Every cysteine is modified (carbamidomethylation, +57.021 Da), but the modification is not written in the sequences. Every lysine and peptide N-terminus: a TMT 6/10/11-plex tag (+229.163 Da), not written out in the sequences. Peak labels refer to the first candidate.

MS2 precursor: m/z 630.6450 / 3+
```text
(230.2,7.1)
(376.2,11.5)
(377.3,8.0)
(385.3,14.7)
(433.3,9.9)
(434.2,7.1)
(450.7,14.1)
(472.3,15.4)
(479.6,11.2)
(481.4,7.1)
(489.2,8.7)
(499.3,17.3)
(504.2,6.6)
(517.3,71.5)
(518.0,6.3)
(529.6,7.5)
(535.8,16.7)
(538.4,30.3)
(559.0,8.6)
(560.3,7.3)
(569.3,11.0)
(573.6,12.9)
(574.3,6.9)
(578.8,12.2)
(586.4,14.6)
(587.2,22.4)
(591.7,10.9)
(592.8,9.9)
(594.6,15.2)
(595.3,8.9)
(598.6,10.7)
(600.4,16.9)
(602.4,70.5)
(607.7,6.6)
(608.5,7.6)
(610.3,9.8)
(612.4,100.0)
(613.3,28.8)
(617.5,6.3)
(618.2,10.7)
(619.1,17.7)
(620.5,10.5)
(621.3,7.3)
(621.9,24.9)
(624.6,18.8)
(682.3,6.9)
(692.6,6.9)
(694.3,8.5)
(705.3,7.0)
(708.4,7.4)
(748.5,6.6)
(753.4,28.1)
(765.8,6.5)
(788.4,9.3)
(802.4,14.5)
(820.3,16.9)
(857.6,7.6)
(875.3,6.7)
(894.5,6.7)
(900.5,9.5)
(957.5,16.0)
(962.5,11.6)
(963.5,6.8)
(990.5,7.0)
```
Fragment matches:
y4 489.2
y5 +E 618.2
y6 +S 705.3
y7 +D 820.3
y9 +GL 990.5
y10++ +F 569.3
b4 753.4
b5 +F 900.5
b6 +G 957.5
b7++ +L 535.8
b11++ 765.8
y4-NH3 472.3
y10-H2O++ 560.3
Proposed peptide: FTFQFGLDSEEGQR
Confidence: 99%
Modifications: only the fixed ones | Molecular formula: C82[13C]4H125N20[15N]O27 | Explained intensity: 17% | Observed mass: 1888.913 Da | Residues whose order the peaks leave open: F1-Q4, G12-R14

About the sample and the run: Sample organism: Homo sapiens. Experimental condition: fraction: 17. The sample was digested using trypsin. Instrument = Orbitrap Fusion Lumos; fragmentation = CID. Fragment masses are of low resolution, good to about 0.5 m/z.